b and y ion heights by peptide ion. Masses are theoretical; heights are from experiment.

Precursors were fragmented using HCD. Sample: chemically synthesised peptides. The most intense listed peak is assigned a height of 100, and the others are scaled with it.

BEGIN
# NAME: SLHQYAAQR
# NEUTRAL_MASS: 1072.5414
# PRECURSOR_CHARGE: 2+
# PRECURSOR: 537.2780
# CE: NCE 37
mz	I(rel)	Annotation
175.119	24.00	y1
201.123	2.00	b2
303.178	3.00	y2
338.182	29.00	b3
374.215	10.00	y3
437.220	52.00	y7^2
445.252	23.00	y4
466.241	7.00	b4
493.762	2.00	y8^2
608.315	83.98	y5
629.304	2.00	b5
700.341	2.00	b6
736.374	100.00	y6
873.433	28.00	y7
END

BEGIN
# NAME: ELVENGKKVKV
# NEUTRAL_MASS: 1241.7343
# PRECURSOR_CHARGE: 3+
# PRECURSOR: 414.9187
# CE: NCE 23
mz	I(rel)	Annotation
118.086	1.00	y1
243.134	3.00	b2
246.181	2.00	y2
329.734	4.00	y6^2
386.756	20.00	y7^2
451.277	77.00	y8^2
500.811	100.00	y9^2
557.353	6.00	y10^2
563.335	11.00	b10^2
658.461	1.00	y6
772.504	2.00	y7
END

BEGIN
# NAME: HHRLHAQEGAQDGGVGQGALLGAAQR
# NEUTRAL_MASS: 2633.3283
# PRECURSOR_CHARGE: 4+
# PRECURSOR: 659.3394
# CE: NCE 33
mz	I(rel)	Annotation
175.119	27.27	y1
374.215	9.09	y3
445.252	13.64	y4
479.896	9.09	b13^3
502.273	100.00	y5
505.257	4.54	b8^2
550.933	9.09	b16^3
569.287	13.64	b10^2
612.626	36.35	b18^3
615.357	50.00	y6
633.316	9.09	b11^2
681.369	4.54	b5
690.829	18.18	b12^2
719.340	9.09	b13^2
728.441	27.27	y7
747.851	68.16	b14^2
797.385	31.81	b15^2
799.478	9.09	y8
825.896	13.64	b16^2
856.500	27.27	y9
889.925	9.09	b17^2
918.436	13.64	b18^2
953.954	27.27	b19^2
1010.496	13.64	b20^2
1041.580	4.54	y11
END

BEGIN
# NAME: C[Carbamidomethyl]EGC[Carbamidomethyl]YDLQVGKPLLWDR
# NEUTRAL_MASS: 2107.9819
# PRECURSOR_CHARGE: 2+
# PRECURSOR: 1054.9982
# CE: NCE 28
mz	I(rel)	Annotation
175.119	24.00	y1
290.081	3.00	b2
290.146	6.00	y2
347.102	11.00	b3
476.225	21.00	y3
507.133	13.00	b4
589.309	11.00	y4
662.890	4.00	y11^2
785.223	24.00	b6
799.446	100.00	y6
801.936	4.00	y13^2
898.307	14.00	b7
910.462	38.99	y15^2
927.541	10.00	y7
984.562	77.00	y8
1026.366	22.00	b8
1083.631	33.01	y9
1125.434	20.00	b9
1211.690	27.00	y10
1310.550	4.00	b11
1324.774	20.00	y11
1439.801	14.00	y12
1520.687	5.00	b13
1633.771	3.00	b14
END

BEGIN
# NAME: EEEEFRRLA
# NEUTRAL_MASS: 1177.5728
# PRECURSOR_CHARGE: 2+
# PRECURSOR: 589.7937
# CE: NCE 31
mz	I(rel)	Annotation
259.092	20.00	b2
331.708	72.02	y5^2
359.240	23.00	y3
396.230	46.00	y6^2
460.751	100.00	y7^2
488.728	42.99	b7^2
525.272	60.01	y8^2
545.270	37.01	b8^2
END

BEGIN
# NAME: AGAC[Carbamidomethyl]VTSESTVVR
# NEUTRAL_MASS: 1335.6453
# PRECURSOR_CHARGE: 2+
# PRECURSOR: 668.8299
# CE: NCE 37
mz	I(rel)	Annotation
129.066	10.00	b2
175.119	15.00	y1
200.103	11.00	b3
274.187	5.00	y2
360.134	11.00	b4
373.256	3.00	y3
459.202	2.00	b5
474.303	4.00	y4
561.336	20.00	y5
690.378	11.00	y6
777.410	36.01	y7
878.458	100.00	y8
977.526	34.01	y9
1137.557	8.00	y10
END

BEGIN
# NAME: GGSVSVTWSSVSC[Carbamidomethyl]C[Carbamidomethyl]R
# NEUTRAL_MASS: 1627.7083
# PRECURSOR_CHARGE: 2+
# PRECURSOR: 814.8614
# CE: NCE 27
mz	I(rel)	Annotation
175.119	4.00	y1
202.082	3.00	b3
487.251	3.00	b6
495.180	7.00	y3
571.740	3.00	y9^2
582.212	26.00	y4
588.299	3.00	b7
681.281	8.00	y5
768.313	26.00	y6
774.378	4.00	b8
855.345	56.98	y7
1041.424	50.98	y8
1142.472	100.00	y9
1241.540	20.00	y10
1328.572	31.01	y11
END

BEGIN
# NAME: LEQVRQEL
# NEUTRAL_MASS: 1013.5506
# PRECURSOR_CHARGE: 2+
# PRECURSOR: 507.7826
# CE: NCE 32
mz	I(rel)	Annotation
132.102	8.00	y1
243.134	37.99	b2
371.193	12.00	b3
377.714	14.00	b6^2
389.203	1.00	y3
545.304	27.00	y4
626.362	8.00	b5
644.373	34.01	y5
754.421	13.00	b6
772.431	100.00	y6
883.463	15.00	b7
901.474	38.99	y7
END